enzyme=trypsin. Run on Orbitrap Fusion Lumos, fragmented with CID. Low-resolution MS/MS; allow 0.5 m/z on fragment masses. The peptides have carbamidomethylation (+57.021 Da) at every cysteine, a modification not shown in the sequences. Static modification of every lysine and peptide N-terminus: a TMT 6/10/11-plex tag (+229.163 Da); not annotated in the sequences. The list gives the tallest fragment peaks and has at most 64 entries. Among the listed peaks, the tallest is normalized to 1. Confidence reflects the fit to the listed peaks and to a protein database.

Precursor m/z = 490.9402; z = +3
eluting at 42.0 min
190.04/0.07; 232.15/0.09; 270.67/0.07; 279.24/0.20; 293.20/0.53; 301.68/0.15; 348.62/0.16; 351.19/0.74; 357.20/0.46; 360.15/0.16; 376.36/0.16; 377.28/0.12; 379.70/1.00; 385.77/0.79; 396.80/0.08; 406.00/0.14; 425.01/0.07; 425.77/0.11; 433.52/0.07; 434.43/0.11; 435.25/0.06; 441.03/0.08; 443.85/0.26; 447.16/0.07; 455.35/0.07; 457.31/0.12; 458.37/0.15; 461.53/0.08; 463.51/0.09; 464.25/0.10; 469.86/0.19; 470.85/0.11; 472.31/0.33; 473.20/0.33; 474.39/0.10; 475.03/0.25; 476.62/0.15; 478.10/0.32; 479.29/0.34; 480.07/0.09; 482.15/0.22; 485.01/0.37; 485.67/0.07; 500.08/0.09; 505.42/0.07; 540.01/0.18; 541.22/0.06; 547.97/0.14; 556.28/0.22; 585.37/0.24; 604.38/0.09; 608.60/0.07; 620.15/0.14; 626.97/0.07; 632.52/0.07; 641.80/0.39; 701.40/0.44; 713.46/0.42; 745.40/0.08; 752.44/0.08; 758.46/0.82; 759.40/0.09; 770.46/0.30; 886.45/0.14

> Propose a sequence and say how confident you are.
QNLQGPMLQGR
Assignment confidence: almost certain

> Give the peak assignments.
232.15: y2
360.15: y3
604.38: y5
701.40: y6
351.19: y6++
758.46: y7
379.70: y7++
886.45: y8
443.85: y8++
472.31: b2
585.37: b3
713.46: b4
770.46: b5
385.77: b5++
434.43: b6++
556.28: b8++
752.44: b5-H2O
500.08: b7++ or y9++
485.01: precursor-H2O+++
759.40: y7 isotope

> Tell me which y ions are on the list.
y2, y3, y5, y6, y7 and y8.

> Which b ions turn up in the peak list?
b2, b3, b4, b5, b6 and b8.

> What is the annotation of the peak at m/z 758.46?
The peak at m/z 758.46 is the ion y7, which here means the last 7 residues (GPMLQGR), charge 1+.

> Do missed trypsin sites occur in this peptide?
Count: 0.